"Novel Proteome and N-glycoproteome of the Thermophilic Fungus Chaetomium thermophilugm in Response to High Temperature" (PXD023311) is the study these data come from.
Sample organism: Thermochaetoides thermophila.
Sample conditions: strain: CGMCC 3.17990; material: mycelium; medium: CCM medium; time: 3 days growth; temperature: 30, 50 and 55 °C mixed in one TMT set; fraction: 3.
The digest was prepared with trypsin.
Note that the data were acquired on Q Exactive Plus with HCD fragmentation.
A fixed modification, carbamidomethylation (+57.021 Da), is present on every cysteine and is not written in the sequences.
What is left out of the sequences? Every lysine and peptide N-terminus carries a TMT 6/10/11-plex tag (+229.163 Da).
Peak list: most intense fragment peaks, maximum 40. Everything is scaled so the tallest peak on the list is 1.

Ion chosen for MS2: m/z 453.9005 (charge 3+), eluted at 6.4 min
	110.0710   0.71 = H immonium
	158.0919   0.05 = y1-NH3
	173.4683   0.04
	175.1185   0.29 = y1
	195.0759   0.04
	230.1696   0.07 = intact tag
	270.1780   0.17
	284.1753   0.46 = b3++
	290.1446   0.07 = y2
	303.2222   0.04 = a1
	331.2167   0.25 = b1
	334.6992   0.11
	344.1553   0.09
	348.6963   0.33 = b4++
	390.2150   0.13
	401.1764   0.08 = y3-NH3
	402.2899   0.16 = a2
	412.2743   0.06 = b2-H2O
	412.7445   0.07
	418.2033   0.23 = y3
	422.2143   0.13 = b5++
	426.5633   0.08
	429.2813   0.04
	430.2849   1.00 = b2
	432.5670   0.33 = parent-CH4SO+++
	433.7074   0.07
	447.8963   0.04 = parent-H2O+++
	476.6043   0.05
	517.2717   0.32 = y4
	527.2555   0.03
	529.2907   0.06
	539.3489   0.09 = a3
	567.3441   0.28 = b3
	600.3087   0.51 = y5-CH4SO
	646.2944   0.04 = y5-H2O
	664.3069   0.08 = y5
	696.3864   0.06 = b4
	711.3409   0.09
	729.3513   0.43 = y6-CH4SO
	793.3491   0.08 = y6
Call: TVHEM(+15.99)VQDR
Match probability: 99%
Next best: none
Modifications: oxidation on M5 | Molecular formula: C53[13C]4H95N16[15N]O19S | Theoretical neutral mass: 1358.6815 Da | Error: -1.4 ppm | Matched intensity: 85% | Backbone bonds with an ion: 8 of 8 | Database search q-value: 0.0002 | Species: Chaetomium thermophilum | Residues whose order the peaks leave open: none